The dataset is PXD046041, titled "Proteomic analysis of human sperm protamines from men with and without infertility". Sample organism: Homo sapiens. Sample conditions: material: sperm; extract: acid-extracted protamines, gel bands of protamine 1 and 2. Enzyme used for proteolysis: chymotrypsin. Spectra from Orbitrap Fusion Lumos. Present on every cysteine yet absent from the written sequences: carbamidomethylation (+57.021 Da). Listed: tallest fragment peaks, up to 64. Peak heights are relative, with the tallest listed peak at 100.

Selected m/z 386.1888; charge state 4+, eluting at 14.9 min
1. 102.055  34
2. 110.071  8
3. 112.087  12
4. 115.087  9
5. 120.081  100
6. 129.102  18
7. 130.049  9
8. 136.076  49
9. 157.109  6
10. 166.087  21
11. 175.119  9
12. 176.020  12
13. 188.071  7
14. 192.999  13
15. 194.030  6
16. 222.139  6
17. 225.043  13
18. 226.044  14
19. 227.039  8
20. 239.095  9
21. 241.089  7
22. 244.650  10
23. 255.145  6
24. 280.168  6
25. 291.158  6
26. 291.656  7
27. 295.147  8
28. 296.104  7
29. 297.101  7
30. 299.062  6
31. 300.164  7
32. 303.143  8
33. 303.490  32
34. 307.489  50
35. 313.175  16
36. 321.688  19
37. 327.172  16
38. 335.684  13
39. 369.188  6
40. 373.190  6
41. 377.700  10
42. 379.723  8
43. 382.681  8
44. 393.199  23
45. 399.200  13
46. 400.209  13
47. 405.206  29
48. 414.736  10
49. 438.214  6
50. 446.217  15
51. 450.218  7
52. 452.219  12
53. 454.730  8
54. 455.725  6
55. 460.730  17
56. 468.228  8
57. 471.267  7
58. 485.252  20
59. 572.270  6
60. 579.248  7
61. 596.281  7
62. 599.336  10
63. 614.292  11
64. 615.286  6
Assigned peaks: y1+ 166.087 | y3+ 485.252 | y4+ 614.292 | b4+ 471.267 | b5+ 599.336 | b5++ 300.164 | b6++ 335.684 | b7++ 400.209 | b10+++ 405.206 | y3-NH3+ 468.228 | y4-H2O+ 596.281 | b5-H2O++ 291.158 | b5-NH3++ 291.656 | b6-NH3++ 327.172 | b8-H2O++ 455.725 | Imm-E 102.055 | Imm-R-NH3 112.087 | Imm-F 120.081 | Imm-Y 136.076
Sequence: GKREQAEEERYF
Match confidence: 99%
Modifications: none
Monoisotopic mass: 1540.7270 Da
Bond coverage: 8 of 11
Neutral mass: 1540.726 Da
Order not shown by the fragments: G1-E4